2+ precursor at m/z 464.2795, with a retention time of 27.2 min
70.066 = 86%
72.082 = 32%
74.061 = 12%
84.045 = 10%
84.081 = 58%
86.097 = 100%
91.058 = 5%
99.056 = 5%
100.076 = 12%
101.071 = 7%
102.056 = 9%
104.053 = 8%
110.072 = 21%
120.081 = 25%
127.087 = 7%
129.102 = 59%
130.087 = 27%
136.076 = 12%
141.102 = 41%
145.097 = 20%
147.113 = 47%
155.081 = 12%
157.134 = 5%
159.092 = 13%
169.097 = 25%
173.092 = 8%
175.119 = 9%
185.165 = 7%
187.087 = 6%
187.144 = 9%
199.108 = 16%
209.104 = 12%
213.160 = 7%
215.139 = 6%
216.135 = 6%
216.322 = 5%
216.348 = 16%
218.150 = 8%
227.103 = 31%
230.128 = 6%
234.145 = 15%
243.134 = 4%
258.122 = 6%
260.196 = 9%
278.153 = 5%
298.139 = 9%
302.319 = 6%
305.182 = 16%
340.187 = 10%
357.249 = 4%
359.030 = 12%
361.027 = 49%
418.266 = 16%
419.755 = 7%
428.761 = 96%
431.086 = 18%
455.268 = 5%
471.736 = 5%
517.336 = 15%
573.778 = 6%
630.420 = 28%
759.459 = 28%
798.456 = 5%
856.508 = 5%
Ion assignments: 70.066 immonium P | 72.082 immonium V | 84.045 immonium E-H2O | 84.081 immonium K-NH3 | 86.097 immonium L/I | 102.056 immonium E | 129.102 y1-H2O | 130.087 y1-NH3 | 141.102 a2 | 147.113 y1 | 169.097 b2 | 185.165 internal LV-CO | 199.108 internal PE-CO | 213.160 internal LV | 215.139 internal EL-CO | 216.135 y2-H2O | 227.103 internal PE | 234.145 y2 | 243.134 internal EL | 298.139 b3 | 305.182 y3 | 340.187 internal PEL | 418.266 y4 | 419.755 y8-H2O²⁺ | 428.761 y8²⁺ | 517.336 y5 | 630.420 y6 | 759.459 y7 | 856.508 y8
Potential peptides:
* APELVLASK 0.99
Modified residues: none
Formula: C42H74N10O13
Explained intensity: 69%
Bonds covered: 8 of 8
Protein: Kinase/ CMGC CDK (QR46_4512, A0A132NND4)
Residues the ladder does not order: none

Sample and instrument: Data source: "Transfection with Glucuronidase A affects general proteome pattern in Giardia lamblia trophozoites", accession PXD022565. The sample was sourced from Giardia duodenalis assemblage B. The sample: strain: WBC6; material: trophozoites; genotype: wild type (untransfected); medium: modified TYI-S-33. Proteolytic enzyme: trypsin. The spectra come from Q Exactive HF, and fragmentation was by HCD.